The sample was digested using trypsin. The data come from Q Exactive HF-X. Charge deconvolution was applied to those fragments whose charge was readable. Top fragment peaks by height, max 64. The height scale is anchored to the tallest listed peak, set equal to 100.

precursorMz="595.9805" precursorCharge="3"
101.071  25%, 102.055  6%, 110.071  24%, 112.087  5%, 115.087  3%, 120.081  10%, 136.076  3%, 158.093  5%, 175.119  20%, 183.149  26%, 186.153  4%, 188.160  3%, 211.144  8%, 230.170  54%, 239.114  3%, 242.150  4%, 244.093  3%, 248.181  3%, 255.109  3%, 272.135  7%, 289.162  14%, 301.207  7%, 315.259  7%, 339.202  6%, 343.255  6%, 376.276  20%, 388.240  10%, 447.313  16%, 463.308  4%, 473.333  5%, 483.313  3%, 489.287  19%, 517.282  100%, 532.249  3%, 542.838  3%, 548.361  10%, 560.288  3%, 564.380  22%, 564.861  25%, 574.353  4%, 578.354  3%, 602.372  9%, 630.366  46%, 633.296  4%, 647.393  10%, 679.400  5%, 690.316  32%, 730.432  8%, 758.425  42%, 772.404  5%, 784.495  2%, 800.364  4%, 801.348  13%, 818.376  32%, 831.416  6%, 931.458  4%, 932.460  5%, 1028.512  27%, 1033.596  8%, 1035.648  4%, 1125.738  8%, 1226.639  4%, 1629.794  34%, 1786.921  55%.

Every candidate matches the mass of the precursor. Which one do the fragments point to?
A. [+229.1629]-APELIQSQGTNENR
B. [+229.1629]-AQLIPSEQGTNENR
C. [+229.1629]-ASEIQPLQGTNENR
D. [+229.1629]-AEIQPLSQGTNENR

Answer: C
b and y ions matched: 7 for A, 7 for B, 13 for C and 7 for D.

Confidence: near certain
Identified fragments:
- 517.282: b3
- 230.170: cleaved tag
- 630.366: b4
- 758.425: b5
- 818.376: y7
- 690.316: y6
- 1028.512: y9
- 183.149: int. PL-CO
- 101.071: immonium Q
- 175.119: y1
- 489.287: a3
- 289.162: y2
- 801.348: y7-NH3
- 388.240: b2
- 602.372: a4
- 211.144: int. PL
- 730.432: a5
- 301.207: b1
- 272.135: y2-NH3
- 102.055: immonium E
- 339.202: int. IQP
- 112.087: immonium R-NH3
- 158.093: y1-NH3
- 633.296: y5
- 242.150: int. IQ
- 800.364: y7-H2O
- 931.458: y8
- 532.249: y4
- 244.093: int. NE